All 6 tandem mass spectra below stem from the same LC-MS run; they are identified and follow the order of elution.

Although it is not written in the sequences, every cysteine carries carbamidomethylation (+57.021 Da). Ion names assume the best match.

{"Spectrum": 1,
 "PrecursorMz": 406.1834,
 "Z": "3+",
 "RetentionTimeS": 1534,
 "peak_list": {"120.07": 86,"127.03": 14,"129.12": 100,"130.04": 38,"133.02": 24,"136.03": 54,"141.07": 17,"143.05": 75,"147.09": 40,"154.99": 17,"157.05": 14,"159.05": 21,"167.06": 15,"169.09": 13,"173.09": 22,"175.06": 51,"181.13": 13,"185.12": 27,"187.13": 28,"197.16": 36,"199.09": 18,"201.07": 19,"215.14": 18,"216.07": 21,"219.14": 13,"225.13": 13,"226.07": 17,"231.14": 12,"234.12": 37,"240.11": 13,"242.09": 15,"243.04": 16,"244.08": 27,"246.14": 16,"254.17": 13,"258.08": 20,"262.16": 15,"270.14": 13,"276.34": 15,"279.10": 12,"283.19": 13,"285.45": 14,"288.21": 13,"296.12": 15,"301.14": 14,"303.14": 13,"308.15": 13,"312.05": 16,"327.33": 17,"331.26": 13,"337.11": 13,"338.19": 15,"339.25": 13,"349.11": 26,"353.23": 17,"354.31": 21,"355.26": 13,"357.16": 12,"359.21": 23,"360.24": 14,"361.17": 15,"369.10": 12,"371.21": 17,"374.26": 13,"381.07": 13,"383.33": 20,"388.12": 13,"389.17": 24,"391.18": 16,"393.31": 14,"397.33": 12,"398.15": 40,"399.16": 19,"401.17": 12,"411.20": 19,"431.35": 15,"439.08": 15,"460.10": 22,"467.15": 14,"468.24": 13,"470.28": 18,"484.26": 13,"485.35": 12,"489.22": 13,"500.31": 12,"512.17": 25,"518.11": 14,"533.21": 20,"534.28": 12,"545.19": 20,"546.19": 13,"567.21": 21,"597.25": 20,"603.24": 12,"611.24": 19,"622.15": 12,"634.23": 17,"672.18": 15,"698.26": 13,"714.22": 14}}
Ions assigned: immonium F 120.07 | y1-H2O 129.12 | immonium Y 136.03 | y1 147.09 | y3 2+ 175.06 | a2 or y2-H2O 216.07 | b2-H2O 226.07 | y2 234.12 | b2 244.08 | y3 349.11 | b6 2+ 353.23 | b4 398.15 | y4 512.17 | b5 545.19 | y5 672.18
Putative peptide: KDPGFCYDSK, probability 99%

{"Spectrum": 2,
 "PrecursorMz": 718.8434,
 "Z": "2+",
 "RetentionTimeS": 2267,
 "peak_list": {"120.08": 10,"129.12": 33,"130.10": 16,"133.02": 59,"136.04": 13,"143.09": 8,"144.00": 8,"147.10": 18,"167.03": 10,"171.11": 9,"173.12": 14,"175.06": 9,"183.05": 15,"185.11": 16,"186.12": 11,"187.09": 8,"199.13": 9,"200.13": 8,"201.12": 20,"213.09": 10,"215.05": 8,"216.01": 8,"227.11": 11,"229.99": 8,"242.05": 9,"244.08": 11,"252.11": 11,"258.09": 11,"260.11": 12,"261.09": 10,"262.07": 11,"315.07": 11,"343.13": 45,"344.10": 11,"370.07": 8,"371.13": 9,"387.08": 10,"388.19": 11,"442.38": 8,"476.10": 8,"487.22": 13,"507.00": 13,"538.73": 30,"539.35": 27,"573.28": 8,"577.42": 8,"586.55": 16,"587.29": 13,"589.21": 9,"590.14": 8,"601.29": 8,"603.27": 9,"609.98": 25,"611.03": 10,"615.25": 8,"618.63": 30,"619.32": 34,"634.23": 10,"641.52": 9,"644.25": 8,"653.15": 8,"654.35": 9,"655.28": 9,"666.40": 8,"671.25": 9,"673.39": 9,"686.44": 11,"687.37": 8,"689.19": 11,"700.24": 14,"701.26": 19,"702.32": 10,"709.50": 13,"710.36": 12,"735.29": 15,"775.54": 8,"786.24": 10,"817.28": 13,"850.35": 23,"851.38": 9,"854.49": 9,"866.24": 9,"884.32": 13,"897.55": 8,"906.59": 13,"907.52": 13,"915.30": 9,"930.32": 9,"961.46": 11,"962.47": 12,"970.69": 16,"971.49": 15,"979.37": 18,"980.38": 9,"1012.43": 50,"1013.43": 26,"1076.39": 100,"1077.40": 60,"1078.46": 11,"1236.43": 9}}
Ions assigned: y1-H2O 129.12 | y1 147.10 | a2 173.12 | b2-H2O 183.05 | b2 201.12 | y2 260.11 | b3-H2O 343.13 | y3-H2O 370.07 | y3-NH3 371.13 | y3 388.19 | y4 487.22 | y9 2+ 538.73 | b5 587.29 | y10 2+ 618.63 | y5 634.23 | y6 735.29 | y7 850.35 | y7 iso1 851.38 | y8 979.37 | y8 iso1 980.38 | y9 1076.39 | y9 iso1 1077.40 | y10 1236.43
Putative peptide: VTCPEDTM[Oxidation]VQIK, probability 99%

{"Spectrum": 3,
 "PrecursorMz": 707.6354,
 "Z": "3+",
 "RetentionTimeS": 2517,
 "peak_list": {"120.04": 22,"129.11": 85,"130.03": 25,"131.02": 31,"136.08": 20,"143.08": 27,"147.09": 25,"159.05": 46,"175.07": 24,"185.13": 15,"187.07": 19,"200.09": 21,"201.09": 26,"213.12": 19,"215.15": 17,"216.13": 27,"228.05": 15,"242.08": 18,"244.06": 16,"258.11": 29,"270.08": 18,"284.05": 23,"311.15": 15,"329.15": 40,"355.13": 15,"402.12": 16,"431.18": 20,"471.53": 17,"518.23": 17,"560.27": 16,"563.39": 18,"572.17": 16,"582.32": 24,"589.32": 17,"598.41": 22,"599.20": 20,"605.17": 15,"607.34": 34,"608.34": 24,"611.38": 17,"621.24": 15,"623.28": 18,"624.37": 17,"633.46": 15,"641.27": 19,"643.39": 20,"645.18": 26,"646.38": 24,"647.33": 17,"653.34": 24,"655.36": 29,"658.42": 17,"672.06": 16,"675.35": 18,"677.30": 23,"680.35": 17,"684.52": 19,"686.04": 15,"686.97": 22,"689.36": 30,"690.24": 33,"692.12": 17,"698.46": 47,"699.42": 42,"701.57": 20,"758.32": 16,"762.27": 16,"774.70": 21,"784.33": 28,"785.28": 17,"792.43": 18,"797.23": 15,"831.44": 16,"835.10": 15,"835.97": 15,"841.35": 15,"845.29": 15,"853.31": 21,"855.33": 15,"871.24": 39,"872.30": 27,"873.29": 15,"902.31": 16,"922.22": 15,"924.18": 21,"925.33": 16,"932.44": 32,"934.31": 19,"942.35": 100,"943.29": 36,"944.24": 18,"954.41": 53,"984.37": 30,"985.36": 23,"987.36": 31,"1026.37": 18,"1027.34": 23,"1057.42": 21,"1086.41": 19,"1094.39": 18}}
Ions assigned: y1-H2O 129.11 | a2 131.02 | y1 147.09 | b2 159.05 | b3 258.11 | y2 284.05 | y5 645.18 | y6 758.32 | y13 2+ 774.70 | y14 2+ 831.44 | y7 845.29 | y16 2+ 932.44 | y8 942.35 | y8 iso1 943.29 | y9 1057.42
Putative peptide: SAVSDLDECSDPSLSNCHK, probability 99%

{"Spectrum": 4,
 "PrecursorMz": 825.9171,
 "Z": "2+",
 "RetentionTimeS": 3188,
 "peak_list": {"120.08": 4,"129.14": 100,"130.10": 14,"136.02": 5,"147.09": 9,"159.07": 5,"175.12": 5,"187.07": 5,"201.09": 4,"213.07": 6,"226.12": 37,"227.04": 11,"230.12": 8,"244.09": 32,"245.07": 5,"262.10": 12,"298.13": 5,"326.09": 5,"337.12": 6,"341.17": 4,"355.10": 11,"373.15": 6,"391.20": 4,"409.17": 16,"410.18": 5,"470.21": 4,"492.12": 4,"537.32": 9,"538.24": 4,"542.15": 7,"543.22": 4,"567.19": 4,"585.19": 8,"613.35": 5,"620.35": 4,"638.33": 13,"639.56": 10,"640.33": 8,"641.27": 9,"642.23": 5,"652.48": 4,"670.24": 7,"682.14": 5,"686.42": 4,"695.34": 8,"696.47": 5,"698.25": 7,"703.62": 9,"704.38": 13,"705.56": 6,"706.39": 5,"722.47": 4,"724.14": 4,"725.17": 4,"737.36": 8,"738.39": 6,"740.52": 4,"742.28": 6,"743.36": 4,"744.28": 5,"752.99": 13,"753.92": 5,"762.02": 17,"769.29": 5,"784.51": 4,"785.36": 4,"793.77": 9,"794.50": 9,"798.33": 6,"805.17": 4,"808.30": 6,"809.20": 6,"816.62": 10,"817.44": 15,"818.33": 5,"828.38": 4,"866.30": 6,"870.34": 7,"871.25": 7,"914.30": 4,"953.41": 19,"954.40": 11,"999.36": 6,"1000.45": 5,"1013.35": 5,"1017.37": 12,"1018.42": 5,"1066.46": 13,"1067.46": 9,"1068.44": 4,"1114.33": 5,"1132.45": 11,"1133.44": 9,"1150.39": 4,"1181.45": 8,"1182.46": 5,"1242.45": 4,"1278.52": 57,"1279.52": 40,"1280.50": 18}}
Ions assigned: immonium F 120.08 | y1-H2O 129.14 | y1 147.09 | y2-H2O 244.09 | y2 262.10 | b3-H2O 355.10 | b3 373.15 | y3-H2O 391.20 | y3 409.17 | y3 iso1 410.18 | b4 470.21 | y4 537.32 | y4 iso1 538.24 | b5-H2O 567.19 | b5 585.19 | y5-H2O 620.35 | y5 638.33 | a6 670.24 | b6 698.25 | y12 2+ 704.38 | y6 737.36 | b7 785.36 | b8 914.30 | y8 953.41 | y8 iso1 954.40 | b9 1013.35 | y9 1066.46 | y9 iso1 1067.46 | y11 1278.52 | y11 iso1 1279.52
Putative peptide: [Acetyl]-SDKPDISEVTKFDK, probability 99%

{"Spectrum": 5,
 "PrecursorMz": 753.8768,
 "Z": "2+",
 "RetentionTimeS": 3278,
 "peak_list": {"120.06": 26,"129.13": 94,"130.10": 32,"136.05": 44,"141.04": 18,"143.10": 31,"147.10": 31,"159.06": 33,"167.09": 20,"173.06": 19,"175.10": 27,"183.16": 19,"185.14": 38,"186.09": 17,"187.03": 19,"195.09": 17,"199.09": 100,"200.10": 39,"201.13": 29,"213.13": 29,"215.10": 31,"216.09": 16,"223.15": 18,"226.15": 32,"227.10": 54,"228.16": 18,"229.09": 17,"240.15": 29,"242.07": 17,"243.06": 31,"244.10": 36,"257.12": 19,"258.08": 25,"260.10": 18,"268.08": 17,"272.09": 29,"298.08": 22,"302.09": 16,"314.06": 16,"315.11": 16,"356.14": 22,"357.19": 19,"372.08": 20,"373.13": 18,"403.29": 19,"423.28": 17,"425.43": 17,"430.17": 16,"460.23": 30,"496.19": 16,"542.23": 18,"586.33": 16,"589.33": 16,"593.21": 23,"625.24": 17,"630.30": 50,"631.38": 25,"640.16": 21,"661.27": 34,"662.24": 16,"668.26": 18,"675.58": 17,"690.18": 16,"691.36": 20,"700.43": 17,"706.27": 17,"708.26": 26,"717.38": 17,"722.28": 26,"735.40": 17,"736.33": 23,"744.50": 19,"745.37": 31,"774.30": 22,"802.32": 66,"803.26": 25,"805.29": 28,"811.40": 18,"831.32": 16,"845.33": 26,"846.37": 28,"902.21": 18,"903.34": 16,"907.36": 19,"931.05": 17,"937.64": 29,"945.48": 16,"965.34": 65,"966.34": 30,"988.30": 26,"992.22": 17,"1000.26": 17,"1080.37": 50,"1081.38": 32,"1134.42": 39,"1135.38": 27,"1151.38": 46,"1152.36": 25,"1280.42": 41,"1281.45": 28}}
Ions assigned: immonium Y 136.05 | y1 175.10 | a2 199.09 | b2 227.10 | y2 272.09 | b3 356.14 | y3 373.13 | y4 460.23 | b5 542.23 | y6 630.30 | y6 iso1 631.38 | y8 802.32 | y8 iso1 803.26 | y9 965.34 | y9 iso1 966.34 | y10 1080.37 | y10 iso1 1081.38 | b11 1134.42 | b11 iso1 1135.38 | y11 1151.38 | y11 iso1 1152.36 | y12 1280.42 | y12 iso1 1281.45
Putative peptide: LIEADYGDGLSTPR, probability 99%

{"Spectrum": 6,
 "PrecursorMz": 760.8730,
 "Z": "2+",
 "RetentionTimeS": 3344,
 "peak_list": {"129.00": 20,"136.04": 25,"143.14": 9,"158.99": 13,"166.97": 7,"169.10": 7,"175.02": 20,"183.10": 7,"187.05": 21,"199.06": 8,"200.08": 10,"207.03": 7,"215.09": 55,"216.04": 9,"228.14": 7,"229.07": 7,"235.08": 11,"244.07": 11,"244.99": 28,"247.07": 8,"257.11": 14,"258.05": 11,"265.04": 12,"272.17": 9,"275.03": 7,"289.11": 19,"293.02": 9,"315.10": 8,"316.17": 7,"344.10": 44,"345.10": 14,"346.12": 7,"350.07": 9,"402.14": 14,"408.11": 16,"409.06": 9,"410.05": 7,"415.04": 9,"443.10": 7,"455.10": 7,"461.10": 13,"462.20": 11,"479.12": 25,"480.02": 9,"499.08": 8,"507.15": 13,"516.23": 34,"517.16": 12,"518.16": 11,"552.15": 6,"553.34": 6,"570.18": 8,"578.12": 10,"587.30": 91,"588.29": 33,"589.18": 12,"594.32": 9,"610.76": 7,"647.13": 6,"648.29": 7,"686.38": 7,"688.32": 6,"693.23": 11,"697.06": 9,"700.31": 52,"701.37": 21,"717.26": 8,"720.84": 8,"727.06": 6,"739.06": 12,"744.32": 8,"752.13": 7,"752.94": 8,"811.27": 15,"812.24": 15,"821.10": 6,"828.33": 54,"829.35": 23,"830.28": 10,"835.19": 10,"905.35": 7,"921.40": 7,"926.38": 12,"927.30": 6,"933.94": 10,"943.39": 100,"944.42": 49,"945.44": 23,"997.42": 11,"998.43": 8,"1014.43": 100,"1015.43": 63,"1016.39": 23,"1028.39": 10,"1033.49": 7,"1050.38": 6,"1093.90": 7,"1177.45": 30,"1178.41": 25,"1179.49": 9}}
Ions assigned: immonium Y 136.04 | y1 175.02 | a2 187.05 | b2 215.09 | y2 289.11 | b3 344.10 | y3 402.14 | a4 479.12 | b4 507.15 | y4 516.23 | y4 iso1 517.16 | y5-NH3 570.18 | b5 578.12 | y5 587.30 | y5 iso1 588.29 | b6 693.23 | y6 700.31 | y6 iso1 701.37 | b7 821.10 | y7 828.33 | y7 iso1 829.35 | y8-NH3 926.38 | y8-NH3 iso1 927.30 | y8 943.39 | y8 iso1 944.42 | y9-NH3 997.42 | y9-NH3 iso1 998.43 | y9 1014.43 | y9 iso1 1015.43 | y10 1177.45 | y10 iso1 1178.41
Putative peptide: VDEYADQIANLNR, probability 99%

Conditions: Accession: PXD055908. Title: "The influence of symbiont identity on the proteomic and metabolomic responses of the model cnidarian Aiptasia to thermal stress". Organism: Exaiptasia diaphana. The study asks how the identity of the dinoflagellate symbiont (native Breviolum minutum versus non-native Symbiodinium microadriaticum or Durusdinium trenchii) shapes the host proteome and metabolome response of the anemone Aiptasia to heat stress. Inoculated anemones were kept at control temperature or ramped to 32 °C, with 5 replicate jars per symbiont and temperature, and the host fraction was analysed. Host fraction separated from symbionts by centrifugation, freeze-dried; proteins from metabolite-extraction pellet by filter-aided prep (SDC, reduction, alkylation, trypsin), C18 desalting; nanoLC C18 gradient, Orbitrap Fusion Lumos DDA top-20 HCD, ion-trap MS2. Conditions of this sample: material: host tissue fraction (symbionts removed). The peptides result from digestion with trypsin. These are HCD spectra acquired on Orbitrap Fusion Lumos. Fragment masses are of low resolution, good to about 0.5 m/z.